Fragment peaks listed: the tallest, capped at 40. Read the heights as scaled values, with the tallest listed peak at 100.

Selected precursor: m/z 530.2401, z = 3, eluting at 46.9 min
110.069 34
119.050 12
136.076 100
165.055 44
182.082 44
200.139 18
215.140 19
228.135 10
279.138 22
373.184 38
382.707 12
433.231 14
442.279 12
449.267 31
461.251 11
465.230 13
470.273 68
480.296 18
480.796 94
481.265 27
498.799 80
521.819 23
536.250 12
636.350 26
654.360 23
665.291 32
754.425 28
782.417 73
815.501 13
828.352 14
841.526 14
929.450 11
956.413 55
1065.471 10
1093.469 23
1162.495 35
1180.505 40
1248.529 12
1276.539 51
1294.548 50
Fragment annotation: 136.076 [immonium Y] | 956.413 [b7] | 1276.539 [b10-H2O] | 1294.548 [b10] | 182.082 [y1] | 1180.505 [b9] | 373.184 [b3] | 1162.495 [b9-H2O] | 665.291 [b5] | 1093.469 [b8] | 200.139 [NL-CO internal] | 828.352 [b6] | 536.250 [b4] | 1065.471 [a8] | 228.135 [NL internal]
Interpretation: RTDYEYQHSNLY
P(correct): 0.99
Modifications: none
Calculated monoisotopic mass: 1587.6954 Da
Mass error: +1.9 ppm
Intensity explained: 42%
Bond coverage: 9 of 11
Protein: Multivesicular body subunit 12B (MVB12B, Q9H7P6)
Residues: 238-249
Species: Homo sapiens
Further peaks fit a co-eluting peptide: RLAEPSQM[+15.9949]L (2+, m/z 530.78): 279.138 [y2] | 470.273 [b4] | 654.360 [b6] | 782.417 [b7] | 929.450 [b8]

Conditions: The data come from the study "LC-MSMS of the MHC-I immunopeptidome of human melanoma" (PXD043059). Organism: Homo sapiens. The sample: extract: MHC class I immunoprecipitated peptides. There was no protease digestion in this experiment. Spectra were acquired on orbitrap.